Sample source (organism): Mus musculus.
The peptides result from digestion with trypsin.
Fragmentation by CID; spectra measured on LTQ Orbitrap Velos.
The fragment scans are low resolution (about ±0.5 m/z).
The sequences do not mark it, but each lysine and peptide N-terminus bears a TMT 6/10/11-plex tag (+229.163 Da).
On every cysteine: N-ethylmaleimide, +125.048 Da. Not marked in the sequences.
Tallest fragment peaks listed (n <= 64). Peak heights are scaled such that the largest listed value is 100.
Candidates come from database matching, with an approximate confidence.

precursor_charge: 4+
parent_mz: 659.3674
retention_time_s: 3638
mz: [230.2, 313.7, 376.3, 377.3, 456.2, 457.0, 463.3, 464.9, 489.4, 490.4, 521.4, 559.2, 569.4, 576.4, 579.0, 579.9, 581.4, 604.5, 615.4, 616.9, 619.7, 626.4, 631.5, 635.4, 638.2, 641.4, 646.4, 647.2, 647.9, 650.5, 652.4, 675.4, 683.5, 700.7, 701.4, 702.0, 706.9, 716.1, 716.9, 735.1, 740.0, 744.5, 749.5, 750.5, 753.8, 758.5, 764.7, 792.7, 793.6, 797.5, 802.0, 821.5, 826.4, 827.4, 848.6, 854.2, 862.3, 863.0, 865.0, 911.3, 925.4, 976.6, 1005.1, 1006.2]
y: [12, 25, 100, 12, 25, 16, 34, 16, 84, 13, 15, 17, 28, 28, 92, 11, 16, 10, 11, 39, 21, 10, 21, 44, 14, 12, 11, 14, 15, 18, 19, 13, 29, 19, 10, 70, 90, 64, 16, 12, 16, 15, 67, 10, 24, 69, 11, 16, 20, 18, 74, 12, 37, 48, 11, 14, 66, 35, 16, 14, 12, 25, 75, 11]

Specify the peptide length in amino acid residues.
It contains 15 residues.

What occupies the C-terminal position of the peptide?
K, lysine.

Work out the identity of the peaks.
376.3: y1 +K, 489.4: y2 +L, 626.4: y3 +H, 313.7: y3^2+, 569.4: y7^2+, 740.0: y9^2+ +IC, 464.9: b4^2+, 579.0: b6^2+ +ID, 635.4: b7^2+ +I, 749.5: b8^2+ +C, 862.3: b10^2+ +PE, 976.6: b11^2+ +C, 1005.1: b12^2+ +G, 716.1: b13^3+ +H, 683.5: y4 or y8^2+, 797.5: y10^2+ or b3-NH3, 911.3: y5 or y12^2+, 377.3: y1 isotope, 490.4: y2 isotope

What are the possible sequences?
IKNNIDICPECGHLK [99%]

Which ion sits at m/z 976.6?
The peak at m/z 976.6 comes from b11^2+, that is, the first 11 residues (IKNNIDICPEC), charge 2+.

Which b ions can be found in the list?
b4, b6, b7, b8, b10, b11, b12 and b13.

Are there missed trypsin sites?
Total missed: 1 (after K2).